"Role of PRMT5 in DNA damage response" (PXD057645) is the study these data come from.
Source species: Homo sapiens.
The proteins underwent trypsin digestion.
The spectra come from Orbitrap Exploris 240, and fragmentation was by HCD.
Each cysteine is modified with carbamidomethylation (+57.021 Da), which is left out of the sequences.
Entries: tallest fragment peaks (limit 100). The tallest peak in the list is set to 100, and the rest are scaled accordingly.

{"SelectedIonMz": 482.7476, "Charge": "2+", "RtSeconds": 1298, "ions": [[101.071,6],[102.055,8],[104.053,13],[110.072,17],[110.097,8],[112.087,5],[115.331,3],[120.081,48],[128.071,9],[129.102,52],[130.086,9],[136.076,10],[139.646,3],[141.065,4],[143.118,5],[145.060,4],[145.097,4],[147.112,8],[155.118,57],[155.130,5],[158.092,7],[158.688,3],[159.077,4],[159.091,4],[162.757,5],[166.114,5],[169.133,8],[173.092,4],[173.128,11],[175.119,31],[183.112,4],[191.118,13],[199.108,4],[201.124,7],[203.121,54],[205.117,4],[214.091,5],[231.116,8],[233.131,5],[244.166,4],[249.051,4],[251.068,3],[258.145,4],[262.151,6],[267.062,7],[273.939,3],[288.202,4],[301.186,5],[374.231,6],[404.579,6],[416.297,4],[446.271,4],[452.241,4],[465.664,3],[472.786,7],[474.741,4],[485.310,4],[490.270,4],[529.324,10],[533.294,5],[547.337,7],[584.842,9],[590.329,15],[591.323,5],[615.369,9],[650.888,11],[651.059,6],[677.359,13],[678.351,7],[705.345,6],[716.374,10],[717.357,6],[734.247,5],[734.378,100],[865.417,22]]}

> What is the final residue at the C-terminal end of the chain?
Residue: arginine (R).

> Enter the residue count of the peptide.
Length: 10 residues.

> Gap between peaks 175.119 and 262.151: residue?
The spacing comes out at 87.032. That corresponds to serine (S), residue mass 87.032.

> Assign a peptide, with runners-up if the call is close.
VMGSGSALSR
Conf.: very high

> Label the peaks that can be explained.
M immonium 104.053; R-17 immonium 112.087; y(1)-17 158.092; y(1) 175.119; a(2) 203.121; b(2) 231.116; y(2) 262.151; y(4) 446.271; y(6) 590.329; y(7) 677.359; y(8)-18 716.374; y(8)-17 717.357; y(8) 734.378; y(9) 865.417

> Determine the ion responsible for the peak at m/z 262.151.
You are looking at y(2) at m/z 262.151, which corresponds to the last 2 residues (SR), charge 1+.

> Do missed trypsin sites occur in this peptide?
No.

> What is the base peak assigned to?
Peak at m/z 734.378, assigned y(8): the last 8 residues (GSGSALSR), charge 1+.